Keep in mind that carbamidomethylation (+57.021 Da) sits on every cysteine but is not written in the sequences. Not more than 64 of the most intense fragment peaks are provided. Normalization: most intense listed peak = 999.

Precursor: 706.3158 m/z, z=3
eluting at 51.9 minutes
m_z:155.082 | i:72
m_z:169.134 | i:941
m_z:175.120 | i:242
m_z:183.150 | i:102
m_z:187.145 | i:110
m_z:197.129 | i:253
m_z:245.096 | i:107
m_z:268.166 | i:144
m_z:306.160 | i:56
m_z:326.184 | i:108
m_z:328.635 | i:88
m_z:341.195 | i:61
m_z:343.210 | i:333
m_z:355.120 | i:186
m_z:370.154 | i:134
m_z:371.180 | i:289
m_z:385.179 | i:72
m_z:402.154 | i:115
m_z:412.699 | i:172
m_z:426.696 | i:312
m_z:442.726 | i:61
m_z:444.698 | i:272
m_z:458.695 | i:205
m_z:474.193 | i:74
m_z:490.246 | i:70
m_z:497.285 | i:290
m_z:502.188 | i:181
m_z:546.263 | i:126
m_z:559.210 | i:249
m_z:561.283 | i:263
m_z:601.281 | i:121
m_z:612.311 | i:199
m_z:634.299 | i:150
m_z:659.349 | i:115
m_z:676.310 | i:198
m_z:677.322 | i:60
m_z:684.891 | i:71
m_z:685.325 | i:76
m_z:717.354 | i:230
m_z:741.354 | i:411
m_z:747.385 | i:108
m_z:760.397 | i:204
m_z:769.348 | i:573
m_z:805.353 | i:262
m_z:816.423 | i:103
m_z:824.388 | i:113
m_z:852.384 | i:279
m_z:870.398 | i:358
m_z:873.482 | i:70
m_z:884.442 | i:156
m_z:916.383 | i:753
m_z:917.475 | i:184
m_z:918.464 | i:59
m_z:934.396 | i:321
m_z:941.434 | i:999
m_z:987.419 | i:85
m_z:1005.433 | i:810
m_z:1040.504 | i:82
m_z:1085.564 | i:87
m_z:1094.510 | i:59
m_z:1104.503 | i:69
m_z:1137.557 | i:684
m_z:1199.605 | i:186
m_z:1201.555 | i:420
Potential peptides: {"GCHFGPIM[Oxidation]PVAEEDAM[Oxidation]PAR": "secure, 99%"}
Mods: oxidation on M8 and oxidation on M16
Elemental formula: C89H137N25O29S3
Monoisotopic mass: 2115.9176 Da
Bonds covered: 15 of 18
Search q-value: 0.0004
Protein match: Fructose-1,6-bisphosphate aldolase/phosphatase (fbp, A0A2L1C9W3)
Location: 267-285
Species: Methanococcus maripaludis
Ion assignments:
ion	m/z
y1+	175.120
y3+	343.210
y4+	490.246
y5+	561.283
y6+	676.310
y7+	805.353
y8+	934.396
y9+	1005.433
y10+	1104.503
y11+	1201.555
y11++	601.281
b3+	355.120
b4+	502.188
b5+	559.210
b6++	328.635
b7+	769.348
b7++	385.179
b8+	916.383
b8++	458.695
y3-NH3+	326.184
y5-CH4SO+	497.285
y6-CH4SO+	612.311
y8-CH4SO+	870.398
y9-H2O+	987.419
y10-CH4SO+	1040.504
y11-CH4SO+	1137.557
y17-H2O++	941.434
b8-CH4SO+	852.384
a4+	474.193
a7+	741.354
int. GP	155.082
int. PV-CO	169.134
int. PV	197.129
int. M[Oxidation]P	245.096
int. GPI	268.166

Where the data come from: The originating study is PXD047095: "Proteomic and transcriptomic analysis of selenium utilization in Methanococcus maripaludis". The origin of the sample is Methanococcus maripaludis. The study asks which genes and proteins of the methanogenic archaeon Methanococcus maripaludis respond to selenium supply. Five replicate cultures grown with selenite (culture 0) were serially passaged eight times in selenium-free medium (cultures 1 to 8), and the proteome and transcriptome of selenium-adequate and selenium-depleted cells were compared. Selenium sources and putative transporter mutants were further tested with a reporter strain. Recorded for this sample: strain: JJ (DSM 2067); genome: CP026606; material: cells; medium: McSe medium. The proteins underwent trypsin digestion. The mass spectrometer used was Q Exactive, with HCD as the fragmentation method.